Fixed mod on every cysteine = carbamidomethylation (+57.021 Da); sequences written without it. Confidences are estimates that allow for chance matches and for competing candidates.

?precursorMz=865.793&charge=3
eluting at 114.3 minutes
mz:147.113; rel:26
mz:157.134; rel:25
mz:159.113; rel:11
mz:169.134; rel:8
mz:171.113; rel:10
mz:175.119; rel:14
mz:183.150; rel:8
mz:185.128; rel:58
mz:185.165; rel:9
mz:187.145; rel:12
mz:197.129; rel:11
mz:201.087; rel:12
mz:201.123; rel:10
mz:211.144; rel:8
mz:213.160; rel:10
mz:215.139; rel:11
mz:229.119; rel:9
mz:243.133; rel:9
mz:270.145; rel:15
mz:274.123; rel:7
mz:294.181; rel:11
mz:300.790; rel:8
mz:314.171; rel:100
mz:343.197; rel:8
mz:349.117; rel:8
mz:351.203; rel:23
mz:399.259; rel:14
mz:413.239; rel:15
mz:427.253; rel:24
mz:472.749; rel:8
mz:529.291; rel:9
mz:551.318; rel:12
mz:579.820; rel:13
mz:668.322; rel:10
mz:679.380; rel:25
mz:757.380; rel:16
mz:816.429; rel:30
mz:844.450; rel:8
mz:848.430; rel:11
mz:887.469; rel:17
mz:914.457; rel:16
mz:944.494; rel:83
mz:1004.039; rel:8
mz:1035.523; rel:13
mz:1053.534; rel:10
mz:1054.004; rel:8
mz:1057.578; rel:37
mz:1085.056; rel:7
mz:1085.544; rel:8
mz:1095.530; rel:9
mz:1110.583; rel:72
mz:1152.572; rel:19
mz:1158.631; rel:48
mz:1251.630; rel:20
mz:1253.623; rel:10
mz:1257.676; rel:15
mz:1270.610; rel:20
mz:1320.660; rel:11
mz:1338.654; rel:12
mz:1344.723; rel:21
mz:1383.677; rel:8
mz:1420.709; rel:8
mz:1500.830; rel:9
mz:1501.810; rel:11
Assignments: 314.171: b3, 944.494: y9, 185.128: b2, 1158.631: y11, 1057.578: y10, 816.429: y7, 147.113: y1, 157.134: a2, 679.380: y6, 427.253: b4, 351.203: y3, 1344.723: y13, 1251.630: b12, 1152.572: b11, 887.469: y8, 1257.676: y12, 413.239: internal AEIV, 399.259: a4, 1035.523: y20²⁺, 579.820: y11²⁺, 551.318: y5, 187.145: internal TL-CO, 1338.654: b13, 201.087: internal AE, 197.129: internal TL-H2O, 294.181: y2, 215.139: internal TL, 1320.660: b13-H2O, 201.123: internal VT, 213.160: internal IV, 171.113: internal LG, 1095.530: b10, 243.133: internal EI, 1500.830: y15, 529.291: y10²⁺, 185.165: internal IV-CO, 229.119: internal DL, 472.749: y9²⁺, 343.197: internal GVSV, 1085.056: y21²⁺
Best hit: LAEIVGM(ox)HDLGVSVTLGAHQSIGFK
Estimated probability: 99%
Mods: oxidation on M7 | Calculated monoisotopic mass: 2594.3527 Da | Share of listed intensity explained: 73% | Bonds covered: 18 of 24 | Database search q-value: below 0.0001 | Species: Rattus norvegicus | Residues the ladder does not order: L1-A2, G6-L10, S21-I22

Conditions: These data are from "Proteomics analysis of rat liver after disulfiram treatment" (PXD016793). Organism: Rattus norvegicus. Experimental condition: strain: Sprague-Dawley; material: liver; treatment: none (standard diet alone); dose: 0 mg/kg body weight; medium: standard diet; time: 12 weeks. Protease for the digest: trypsin. MS/MS on Q Exactive, fragmentation by HCD.